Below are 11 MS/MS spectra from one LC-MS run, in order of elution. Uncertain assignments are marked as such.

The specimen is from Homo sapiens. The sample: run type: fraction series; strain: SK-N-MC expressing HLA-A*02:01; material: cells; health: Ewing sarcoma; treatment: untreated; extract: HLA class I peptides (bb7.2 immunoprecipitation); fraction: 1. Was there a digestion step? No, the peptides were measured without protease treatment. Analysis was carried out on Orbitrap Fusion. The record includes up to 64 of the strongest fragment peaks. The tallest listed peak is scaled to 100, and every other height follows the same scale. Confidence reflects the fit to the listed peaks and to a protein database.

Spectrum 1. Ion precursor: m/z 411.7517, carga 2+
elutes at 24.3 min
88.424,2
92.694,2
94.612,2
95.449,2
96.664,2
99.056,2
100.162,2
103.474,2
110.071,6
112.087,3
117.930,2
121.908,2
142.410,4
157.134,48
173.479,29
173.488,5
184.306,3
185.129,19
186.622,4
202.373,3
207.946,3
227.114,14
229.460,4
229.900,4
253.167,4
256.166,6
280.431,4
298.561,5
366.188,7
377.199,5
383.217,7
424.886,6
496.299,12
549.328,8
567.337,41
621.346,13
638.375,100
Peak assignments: 227.114 is y2 +HA, 383.217 is y3 +R, 496.299 is y4 +I, 567.337 is y5 +A, 638.375 is y6 +A, 185.129 is b2 +AL, 256.166 is b3 +A, 366.188 is y3-NH3, 621.346 is y6-NH3, 157.134 is a2, 110.071 is Imm-H, 112.087 is Imm-R-NH3
Sequences that fit:
1. ALAAIRHA [likely, 80%]
2. ALAALRHA [unlikely, 10%]

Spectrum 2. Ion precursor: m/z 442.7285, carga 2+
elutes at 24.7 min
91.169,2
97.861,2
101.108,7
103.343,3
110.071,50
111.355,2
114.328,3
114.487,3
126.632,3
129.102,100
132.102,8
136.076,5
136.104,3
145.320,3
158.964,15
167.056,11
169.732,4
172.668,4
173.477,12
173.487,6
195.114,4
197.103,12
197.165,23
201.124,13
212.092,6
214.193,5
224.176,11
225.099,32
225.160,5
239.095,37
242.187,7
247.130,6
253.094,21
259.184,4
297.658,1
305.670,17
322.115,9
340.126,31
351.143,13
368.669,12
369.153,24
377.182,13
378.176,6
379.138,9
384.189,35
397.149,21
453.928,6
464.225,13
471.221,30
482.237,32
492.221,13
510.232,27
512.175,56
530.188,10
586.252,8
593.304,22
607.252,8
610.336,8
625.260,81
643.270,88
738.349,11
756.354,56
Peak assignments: 132.102 is y1 +L, 247.130 is y2 +D, 384.189 is y3 +H, 471.221 is y4 +S, 586.252 is y5 +D, 643.270 is y6 +G, 756.354 is y7 +L, 242.187 is b2 +KL, 377.182 is b7++, 625.260 is y6-H2O, 738.349 is y7-H2O, 224.176 is b2-H2O, 225.160 is b2-NH3, 368.669 is b7-NH3++, 101.108 is a1, 214.193 is a2, 322.115 is internal-DSH-H2O, 340.126 is internal-DSH, 397.149 is internal-GDSH, 110.071 is Imm-H
Sequences that fit:
1. KLGDSHDL [confident, 99%]
Molecular formula: C37H61N11O14
From protein: Spectrin alpha chain, non-erythrocytic 1 (SPTAN1, Q13813)
Position in protein: 1334-1341
Residues the ladder does not order: none

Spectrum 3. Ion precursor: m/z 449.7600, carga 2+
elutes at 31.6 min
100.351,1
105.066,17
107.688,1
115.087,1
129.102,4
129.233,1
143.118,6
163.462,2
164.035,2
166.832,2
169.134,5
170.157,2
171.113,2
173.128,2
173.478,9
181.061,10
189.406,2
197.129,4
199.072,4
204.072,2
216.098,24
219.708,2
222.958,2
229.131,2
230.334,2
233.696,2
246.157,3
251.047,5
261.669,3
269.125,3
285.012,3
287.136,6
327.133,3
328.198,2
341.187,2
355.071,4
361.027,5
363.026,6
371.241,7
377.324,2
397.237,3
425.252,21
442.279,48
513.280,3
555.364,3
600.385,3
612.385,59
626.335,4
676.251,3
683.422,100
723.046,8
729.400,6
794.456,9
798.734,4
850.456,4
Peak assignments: 246.157 is y2 +RA, 442.279 is y4 +PV, 555.364 is y5 +I, 612.385 is y6 +G, 683.422 is y7 +A, 216.098 is b2 +SQ, 287.136 is b3 +A, 229.131 is y2-NH3, 328.198 is y3-NH3, 425.252 is y4-NH3, 794.456 is y8-NH3, 199.072 is b2-NH3, 269.125 is b3-H2O, 327.133 is b4-NH3, 143.118 is internal-GI-CO, 169.134 is internal-PV-CO, 171.113 is internal-GI, 197.129 is internal-PV
Sequences that fit:
1. SQAGIPVRA [confident, 99%]
Molecular formula: C38H67N13O12
From protein: Neuropeptide W (NPW, Q8N729)
Position in protein: 106-114
Residues the ladder does not order: S1-Q2, P6-V7, R8-A9

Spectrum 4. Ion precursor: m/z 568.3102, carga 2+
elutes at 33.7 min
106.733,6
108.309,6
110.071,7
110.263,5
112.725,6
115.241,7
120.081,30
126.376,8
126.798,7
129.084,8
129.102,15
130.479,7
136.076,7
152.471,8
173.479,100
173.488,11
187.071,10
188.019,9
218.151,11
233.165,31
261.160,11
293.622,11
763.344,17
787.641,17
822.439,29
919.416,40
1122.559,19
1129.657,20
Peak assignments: no assignments
Sequences that fit: no reliable match

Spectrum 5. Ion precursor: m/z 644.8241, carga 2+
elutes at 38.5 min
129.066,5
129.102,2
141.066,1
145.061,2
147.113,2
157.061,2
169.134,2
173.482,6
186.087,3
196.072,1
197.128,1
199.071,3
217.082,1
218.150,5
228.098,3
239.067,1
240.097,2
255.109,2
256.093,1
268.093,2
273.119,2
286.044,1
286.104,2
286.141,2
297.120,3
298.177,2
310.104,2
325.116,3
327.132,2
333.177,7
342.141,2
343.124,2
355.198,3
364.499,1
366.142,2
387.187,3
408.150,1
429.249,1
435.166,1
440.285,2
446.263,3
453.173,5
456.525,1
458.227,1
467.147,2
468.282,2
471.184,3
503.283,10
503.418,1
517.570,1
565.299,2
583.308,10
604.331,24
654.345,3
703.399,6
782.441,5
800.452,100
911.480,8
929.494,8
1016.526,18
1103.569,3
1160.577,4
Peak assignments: no assignments
Sequences that fit: unidentified

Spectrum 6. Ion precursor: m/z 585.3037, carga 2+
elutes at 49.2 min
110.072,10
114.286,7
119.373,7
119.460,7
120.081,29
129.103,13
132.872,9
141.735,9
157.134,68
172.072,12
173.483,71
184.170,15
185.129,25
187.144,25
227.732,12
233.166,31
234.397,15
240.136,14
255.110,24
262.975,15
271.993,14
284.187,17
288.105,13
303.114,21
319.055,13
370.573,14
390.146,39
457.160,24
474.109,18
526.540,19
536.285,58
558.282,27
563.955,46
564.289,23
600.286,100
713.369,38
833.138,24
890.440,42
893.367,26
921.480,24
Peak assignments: 303.114 is y2 +HM(ox), 390.146 is y3 +S, 600.286 is y5 +PL, 713.369 is y6 +L, 185.129 is b2 +AI, 536.285 is y5-CH4SO, 921.480 is y9-CH4SO, 157.134 is a2, 110.072 is Imm-H
Sequences that fit:
1. AINGTLPLSHM(ox) [likely, 80%]

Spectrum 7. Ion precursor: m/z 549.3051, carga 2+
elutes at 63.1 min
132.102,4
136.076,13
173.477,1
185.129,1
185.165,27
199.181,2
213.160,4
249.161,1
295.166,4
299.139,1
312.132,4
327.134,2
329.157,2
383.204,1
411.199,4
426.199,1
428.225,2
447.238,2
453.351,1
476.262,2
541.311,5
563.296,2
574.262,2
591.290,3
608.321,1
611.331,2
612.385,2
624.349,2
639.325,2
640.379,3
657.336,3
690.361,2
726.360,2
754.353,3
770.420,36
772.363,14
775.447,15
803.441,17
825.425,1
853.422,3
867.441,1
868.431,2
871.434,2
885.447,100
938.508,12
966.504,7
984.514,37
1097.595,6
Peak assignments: 132.102 is y1 +I, 295.166 is y2 +Y, 770.420 is y6, 885.447 is y7 +D, 984.514 is y8 +V, 213.160 is b2 +IV, 541.311 is b5 +DGR, 640.379 is b6 +V, 803.441 is b7 +Y, 966.504 is b8 +Y, 867.441 is y7-H2O, 185.165 is a2, 612.385 is a6, 775.447 is a7, 938.508 is a8, 1097.595 is precursor, 299.139 is internal-YY-CO, 327.134 is internal-YY, 329.157 is internal-DGR, 428.225 is internal-VDGR, 476.262 is internal-GRVY, 136.076 is Imm-Y
Sequences that fit:
1. IVDGRVYYI [confident, 99%]
Molecular formula: C52H80N12O14
From protein: Transcriptional regulator Kaiso (ZBTB33, Q86T24)
Position in protein: 487-495
Residues the ladder does not order: G4-R5

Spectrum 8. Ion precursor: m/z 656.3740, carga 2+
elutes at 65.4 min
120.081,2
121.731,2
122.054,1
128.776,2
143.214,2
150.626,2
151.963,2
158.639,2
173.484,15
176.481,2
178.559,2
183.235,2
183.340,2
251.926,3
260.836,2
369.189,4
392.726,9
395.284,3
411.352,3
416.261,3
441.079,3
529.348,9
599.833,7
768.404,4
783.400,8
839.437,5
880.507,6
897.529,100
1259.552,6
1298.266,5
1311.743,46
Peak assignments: 416.261 is y3 +RQL, 529.348 is y4 +L, 897.529 is y7 +PRD, 783.400 is b7, 880.507 is y7-NH3, 1311.743 is precursor, 369.189 is internal-DPR
Sequences that fit:
1. SVLDPRDLRQL [likely, 70%]

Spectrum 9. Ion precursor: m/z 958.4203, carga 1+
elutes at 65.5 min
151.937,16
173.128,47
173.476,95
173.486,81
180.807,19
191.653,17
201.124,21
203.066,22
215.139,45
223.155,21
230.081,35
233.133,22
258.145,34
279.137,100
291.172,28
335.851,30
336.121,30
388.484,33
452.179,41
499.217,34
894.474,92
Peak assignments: 279.137 is y2 +M(ox)L, 499.217 is y4 +GY, 201.124 is b2 +SL, 258.145 is b3 +G, 215.139 is y2-CH4SO, 173.128 is a2, 336.121 is internal-DGY
Sequences that fit:
1. SLGSDGYM(ox)L [probable, 85%]
Molecular formula: C40H63N9O16S
From protein: 3-ketodihydrosphingosine reductase (KDSR, Q06136)
Position in protein: 266-274
Residues the ladder does not order: S1-L2, S4-D5, G6-Y7, M8-L9

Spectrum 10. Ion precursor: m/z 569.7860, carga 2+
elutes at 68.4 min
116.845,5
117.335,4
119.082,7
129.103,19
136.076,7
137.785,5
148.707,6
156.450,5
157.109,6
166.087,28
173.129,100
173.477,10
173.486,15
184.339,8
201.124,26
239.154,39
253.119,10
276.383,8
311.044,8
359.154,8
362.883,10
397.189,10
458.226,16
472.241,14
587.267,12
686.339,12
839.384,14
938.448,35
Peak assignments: no assignments
Sequences that fit: unknown

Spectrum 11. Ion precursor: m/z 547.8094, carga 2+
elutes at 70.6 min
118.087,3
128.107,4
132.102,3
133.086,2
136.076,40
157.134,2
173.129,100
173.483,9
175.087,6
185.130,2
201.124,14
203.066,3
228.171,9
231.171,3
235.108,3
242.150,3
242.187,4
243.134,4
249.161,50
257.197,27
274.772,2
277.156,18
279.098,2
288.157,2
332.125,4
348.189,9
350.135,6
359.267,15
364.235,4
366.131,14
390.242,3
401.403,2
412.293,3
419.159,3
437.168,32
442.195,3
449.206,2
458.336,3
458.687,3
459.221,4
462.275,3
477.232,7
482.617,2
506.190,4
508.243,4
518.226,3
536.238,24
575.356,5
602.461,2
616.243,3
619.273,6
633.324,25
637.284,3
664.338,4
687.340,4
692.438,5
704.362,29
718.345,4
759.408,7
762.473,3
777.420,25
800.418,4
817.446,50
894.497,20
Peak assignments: 118.087 is y1 +V, 231.171 is y2 +I, 359.267 is y3 +K, 458.336 is y4 +V, 692.438 is y6 +YA, 894.497 is y8 +SD, 201.124 is b2 +SI, 288.157 is b3 +S, 637.284 is b6 +DYA, 619.273 is b6-H2O, 718.345 is b7-H2O, 173.129 is a2, 350.135 is internal-DYA, 366.131 is internal-SDY, 412.293 is internal-AVKI, 437.168 is internal-SDYA, 449.206 is internal-DYAV, 462.275 is internal-YAVK, 136.076 is Imm-Y
Sequences that fit:
1. SISDYAVKIV [confident, 99%]
Molecular formula: C50H83N11O16
From protein: Protein arginine N-methyltransferase 1 (PRMT1, Q99873)
Position in protein: 121-130
Residues the ladder does not order: S1-I2, Y5-A6